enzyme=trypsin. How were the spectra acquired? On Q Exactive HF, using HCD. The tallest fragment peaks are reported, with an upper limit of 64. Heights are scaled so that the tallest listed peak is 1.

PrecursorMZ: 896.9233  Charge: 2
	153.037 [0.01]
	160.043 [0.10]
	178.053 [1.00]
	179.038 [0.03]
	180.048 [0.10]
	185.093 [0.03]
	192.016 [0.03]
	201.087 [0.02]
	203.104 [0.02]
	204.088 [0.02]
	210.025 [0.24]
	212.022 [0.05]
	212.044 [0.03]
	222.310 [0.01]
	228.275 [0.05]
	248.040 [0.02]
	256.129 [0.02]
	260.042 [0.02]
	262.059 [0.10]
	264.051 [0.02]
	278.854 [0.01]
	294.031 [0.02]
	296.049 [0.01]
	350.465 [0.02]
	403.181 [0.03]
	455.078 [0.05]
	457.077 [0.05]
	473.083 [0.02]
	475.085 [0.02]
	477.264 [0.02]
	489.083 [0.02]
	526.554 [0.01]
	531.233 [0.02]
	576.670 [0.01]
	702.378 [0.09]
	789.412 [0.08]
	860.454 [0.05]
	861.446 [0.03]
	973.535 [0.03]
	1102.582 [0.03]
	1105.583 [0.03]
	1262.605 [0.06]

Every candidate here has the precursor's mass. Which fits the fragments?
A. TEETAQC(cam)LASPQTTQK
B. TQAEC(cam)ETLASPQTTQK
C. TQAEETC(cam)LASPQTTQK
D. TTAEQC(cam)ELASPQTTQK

Final answer: D, TTAEQC(cam)ELASPQTTQK.

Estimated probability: 0.99
Peaks accounted for:
m/z 185.09: b2-H2O
m/z 203.10: b2
m/z 256.13: b3-H2O
m/z 403.18: b4
m/z 477.26: y4
m/z 531.23: b5
m/z 702.38: y6
m/z 789.41: y7
m/z 860.45: y8
m/z 973.54: y9
m/z 1102.58: y10
m/z 1262.61: y11